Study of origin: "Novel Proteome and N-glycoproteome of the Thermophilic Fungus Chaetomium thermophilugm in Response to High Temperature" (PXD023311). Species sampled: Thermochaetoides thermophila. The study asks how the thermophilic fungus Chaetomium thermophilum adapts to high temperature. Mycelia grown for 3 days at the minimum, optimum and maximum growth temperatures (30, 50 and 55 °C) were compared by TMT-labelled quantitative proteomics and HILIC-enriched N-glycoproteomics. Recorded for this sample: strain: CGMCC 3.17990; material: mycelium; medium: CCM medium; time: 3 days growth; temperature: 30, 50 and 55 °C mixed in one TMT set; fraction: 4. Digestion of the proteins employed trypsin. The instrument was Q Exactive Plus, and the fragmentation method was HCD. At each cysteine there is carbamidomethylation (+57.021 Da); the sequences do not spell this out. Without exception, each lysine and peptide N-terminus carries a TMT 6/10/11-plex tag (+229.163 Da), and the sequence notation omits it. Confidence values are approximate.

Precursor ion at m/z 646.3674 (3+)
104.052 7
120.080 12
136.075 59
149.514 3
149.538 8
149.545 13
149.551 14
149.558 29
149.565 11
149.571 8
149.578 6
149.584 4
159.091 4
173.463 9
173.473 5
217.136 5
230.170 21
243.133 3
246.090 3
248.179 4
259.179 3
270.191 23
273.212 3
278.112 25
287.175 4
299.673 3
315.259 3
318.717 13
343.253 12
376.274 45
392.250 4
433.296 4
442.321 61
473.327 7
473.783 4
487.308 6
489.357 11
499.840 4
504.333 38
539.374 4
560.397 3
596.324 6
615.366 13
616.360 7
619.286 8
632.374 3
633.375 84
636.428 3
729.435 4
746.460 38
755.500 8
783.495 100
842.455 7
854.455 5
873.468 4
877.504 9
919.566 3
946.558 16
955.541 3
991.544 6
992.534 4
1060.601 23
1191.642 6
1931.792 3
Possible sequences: {"IVPPFYNMIEQK": "99%"}
PTMs: only the fixed ones | Molecular formula: C86[13C]8H147N17[15N]2O22S | Intensity explained: 71% | Protein: Aspartic-type endopeptidase-like protein (CTHT_0016370, G0S288) | Species: Chaetomium thermophilum | Precursor neutral mass: 1936.080 Da | Residues the ladder does not order: none
Peak annotations: 376.274 -> y1; 504.333 -> y2; 633.375 -> y3; 746.460 -> y4; 877.504 -> y5; 991.544 -> y6; 343.253 -> b1; 442.321 -> b2; 539.374 -> b3; 636.428 -> b4; 783.495 -> b5; 946.558 -> b6; 1060.601 -> b7; 1191.642 -> b8; 487.308 -> y2-NH3; 615.366 -> y3-H2O; 729.435 -> y4-NH3; 315.259 -> a1; 755.500 -> a5; 243.133 -> internal IE; 246.090 -> internal NM; 278.112 -> internal YN; 619.286 -> internal PPFYN; 104.052 -> M immonium; 120.080 -> F immonium; 136.075 -> Y immonium; 230.170 -> whole tag